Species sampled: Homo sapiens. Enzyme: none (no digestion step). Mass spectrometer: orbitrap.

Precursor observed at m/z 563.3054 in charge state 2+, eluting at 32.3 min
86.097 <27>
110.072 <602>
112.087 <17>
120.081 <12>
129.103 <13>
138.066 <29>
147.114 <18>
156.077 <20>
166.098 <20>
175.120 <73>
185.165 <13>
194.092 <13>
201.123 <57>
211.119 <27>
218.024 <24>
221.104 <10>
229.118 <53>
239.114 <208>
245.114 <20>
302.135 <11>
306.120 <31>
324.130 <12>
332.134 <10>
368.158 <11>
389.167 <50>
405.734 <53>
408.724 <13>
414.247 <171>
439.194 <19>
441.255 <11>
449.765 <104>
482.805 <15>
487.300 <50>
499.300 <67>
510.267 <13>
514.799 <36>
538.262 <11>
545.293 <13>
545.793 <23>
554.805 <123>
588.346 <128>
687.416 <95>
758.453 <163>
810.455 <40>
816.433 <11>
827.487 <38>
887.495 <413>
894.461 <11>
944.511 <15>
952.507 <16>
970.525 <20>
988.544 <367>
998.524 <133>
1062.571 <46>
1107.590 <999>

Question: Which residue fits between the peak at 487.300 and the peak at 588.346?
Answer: Peak-to-peak difference 101.046; matches threonine (T), residue mass 101.048.

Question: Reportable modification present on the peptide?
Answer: No, none.

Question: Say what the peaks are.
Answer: 175.12: y1 +R, 487.30: y5, 588.35: y6 +T, 687.42: y7 +V, 758.45: y8 +A, 887.50: y9 +E, 988.54: y10 +T, 239.11: b2 +HT, 368.16: b3 +E, 439.19: b4 +A, 538.26: b5 +V, 894.46: b9, 970.53: y10-H2O, 221.10: b2-H2O, 211.12: a2, 510.27: a5, 201.12: internal VT, 302.14: internal TEA, 110.07: imm H, 112.09: imm R-NH3

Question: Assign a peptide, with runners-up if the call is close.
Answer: HTEAVTGVVGR, probability 0.99